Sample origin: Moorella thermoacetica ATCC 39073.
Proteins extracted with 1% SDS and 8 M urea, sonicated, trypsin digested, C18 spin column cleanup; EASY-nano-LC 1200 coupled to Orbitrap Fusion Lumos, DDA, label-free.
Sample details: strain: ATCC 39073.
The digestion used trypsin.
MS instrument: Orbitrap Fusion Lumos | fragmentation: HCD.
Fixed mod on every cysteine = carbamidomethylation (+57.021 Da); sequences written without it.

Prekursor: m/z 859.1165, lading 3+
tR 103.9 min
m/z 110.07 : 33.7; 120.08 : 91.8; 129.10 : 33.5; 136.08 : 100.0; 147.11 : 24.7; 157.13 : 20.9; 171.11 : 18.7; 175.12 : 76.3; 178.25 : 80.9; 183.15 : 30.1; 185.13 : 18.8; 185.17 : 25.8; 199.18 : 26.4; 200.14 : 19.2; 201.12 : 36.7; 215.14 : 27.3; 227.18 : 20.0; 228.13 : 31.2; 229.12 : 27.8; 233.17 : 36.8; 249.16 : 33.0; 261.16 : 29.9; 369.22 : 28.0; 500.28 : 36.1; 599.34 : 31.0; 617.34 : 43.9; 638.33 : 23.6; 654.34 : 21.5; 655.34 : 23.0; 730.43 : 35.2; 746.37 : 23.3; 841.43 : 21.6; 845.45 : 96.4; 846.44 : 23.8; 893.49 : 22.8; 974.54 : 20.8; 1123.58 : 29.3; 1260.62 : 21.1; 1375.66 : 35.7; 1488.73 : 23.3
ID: YLAAAGVGTLGIIDSDNVDLSNLQR
ID confidence: probable, 90%
Modifications: none
Theoretical neutral mass: 2574.3289 Da
Bonds covered: 8 of 24
Termini: one end was not made by the enzyme
Labelled peaks:
  136.08 immonium Y
  175.12 y1
  228.13 internal AGV
  249.16 a2
  617.34 y5
  730.43 y6
  845.45 y7
  974.54 b11
  1260.62 y11
  1375.66 y12
  1488.73 y13